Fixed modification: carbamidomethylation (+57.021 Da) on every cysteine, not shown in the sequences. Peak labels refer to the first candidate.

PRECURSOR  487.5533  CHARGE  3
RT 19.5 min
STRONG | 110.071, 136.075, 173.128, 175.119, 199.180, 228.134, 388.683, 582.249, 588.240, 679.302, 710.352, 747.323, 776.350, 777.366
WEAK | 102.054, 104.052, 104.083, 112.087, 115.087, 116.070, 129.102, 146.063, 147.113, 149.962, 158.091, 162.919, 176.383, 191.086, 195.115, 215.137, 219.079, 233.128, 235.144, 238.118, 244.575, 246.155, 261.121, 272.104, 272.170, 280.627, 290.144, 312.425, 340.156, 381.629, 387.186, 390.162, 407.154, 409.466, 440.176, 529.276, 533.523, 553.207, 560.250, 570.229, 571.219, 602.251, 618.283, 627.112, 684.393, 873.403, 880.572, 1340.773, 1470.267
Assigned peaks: immonium E = 102.05 | immonium M = 104.05 | immonium R-17 = 112.09 | immonium Y = 136.08 | y1-17 = 158.09 | y1 = 175.12 | a2 = 191.09 | b2 = 219.08 | internal PY-28 = 233.13 | internal PY = 261.12 | y2 = 290.14 | y5^2 = 340.16 | y6^2 = 388.68 | internal PYE = 390.16 | a6 = 560.25 | b6-18 = 570.23 | b6-17 = 571.22 | y4 = 582.25 | b6 = 588.24 | y5 = 679.30 | y6 = 776.35 | y7 = 873.40
Candidate: MSNPSAPPPYEDR
Match confidence: 99%
PTMs: none
Molecular formula: C62H93N17O22S
Calculated mass: 1459.6402 Da
Error: -1.4 ppm
Share of listed intensity explained: 51%
Bonds covered: 7 of 12
Precursor neutral mass: 1459.638 Da
Order taken from the database: M1-S2, N3-A6, Y10-E11

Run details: Recorded for this sample: run type: standard. Fragment ions were generated by HCD. Source: synthetic peptides.